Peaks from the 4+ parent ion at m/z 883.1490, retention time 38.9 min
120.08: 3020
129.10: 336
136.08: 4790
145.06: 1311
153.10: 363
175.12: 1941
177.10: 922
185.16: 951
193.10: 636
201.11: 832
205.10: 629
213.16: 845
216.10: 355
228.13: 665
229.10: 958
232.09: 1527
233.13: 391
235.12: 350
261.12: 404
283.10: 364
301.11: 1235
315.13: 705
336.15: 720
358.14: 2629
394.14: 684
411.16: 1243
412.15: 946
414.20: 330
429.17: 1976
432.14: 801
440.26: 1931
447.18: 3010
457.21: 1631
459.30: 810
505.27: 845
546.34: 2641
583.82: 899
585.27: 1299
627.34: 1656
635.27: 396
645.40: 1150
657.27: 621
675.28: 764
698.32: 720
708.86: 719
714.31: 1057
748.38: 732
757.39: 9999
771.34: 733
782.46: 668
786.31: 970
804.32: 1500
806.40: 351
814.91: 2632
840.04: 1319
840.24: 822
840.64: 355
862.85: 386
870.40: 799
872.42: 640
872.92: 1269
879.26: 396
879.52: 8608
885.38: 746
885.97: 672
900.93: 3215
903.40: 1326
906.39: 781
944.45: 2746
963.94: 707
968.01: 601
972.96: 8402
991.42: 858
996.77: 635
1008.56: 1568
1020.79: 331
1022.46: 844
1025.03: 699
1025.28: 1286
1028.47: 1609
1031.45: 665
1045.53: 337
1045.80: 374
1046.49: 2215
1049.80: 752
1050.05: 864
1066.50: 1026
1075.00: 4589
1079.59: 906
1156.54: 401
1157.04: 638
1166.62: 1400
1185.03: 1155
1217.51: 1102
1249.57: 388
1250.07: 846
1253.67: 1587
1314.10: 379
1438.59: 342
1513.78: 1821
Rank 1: SGSSQPMEVQEGYGFGSGDDPYSSAEPHVSGVKR with an M+1 precursor
Certainty: high
PTMs: none
Calculated monoisotopic mass: 3527.5536 Da
Bonds covered: 27 of 33
Species: Homo sapiens
Ion assignments:
175.12,y(1) +R
459.30,y(4) +GVK
546.34,y(5) +S
645.40,y(6) +V
782.46,y(7) +H
879.52,y(8) +P
440.26,y(8)²⁺
1008.56,y(9) +E
1079.59,y(10) +A
1166.62,y(11) +S
583.82,y(11)²⁺
1253.67,y(12) +S
627.34,y(12)²⁺
708.86,y(13)²⁺ +Y
1513.78,y(14) +P
757.39,y(14)²⁺
505.27,y(14)³⁺
814.91,y(15)²⁺ +D
872.42,y(16)²⁺ +D
900.93,y(17)²⁺ +G
944.45,y(18)²⁺ +S
972.96,y(19)²⁺ +G
1046.49,y(20)²⁺ +F
1075.00,y(21)²⁺ +G
1156.54,y(22)²⁺ +Y
1249.57,y(24)²⁺ +EG
145.06,b(2) +SG
232.09,b(3) +S
447.18,b(5) +SQ
675.28,b(7) +PM
804.32,b(8) +E
903.40,b(9) +V
1031.45,b(10) +Q
1217.51,b(12) +EG
748.38,y(14)-H2O²⁺
806.40,y(15)-NH3²⁺
963.94,y(19)-H2O²⁺
1066.50,y(21)-NH3²⁺
301.11,b(4)-H2O
429.17,b(5)-H2O
657.27,b(7)-H2O
786.31,b(8)-H2O
885.38,b(9)-H2O
177.10,GF-CO internal
201.11,PM-CO internal
205.10,GF internal
216.10,SQ internal
228.13,VQ internal
229.10,PM internal
233.13,PY-CO internal
235.12,PH internal
261.12,PY internal
315.13,QEG internal
358.14,PME internal
414.20,VQEG internal
457.21,PMEV internal
585.27,PMEVQ internal
635.27,PYSSAE internal
714.31,PMEVQE internal
120.08,immonium F
136.08,immonium Y
872.92,y(16)²⁺ M+1
1157.04,y(22)²⁺ M+1
1250.07,y(24)²⁺ M+1

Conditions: The sample was prepared from Homo sapiens. The fragments were produced by HCD.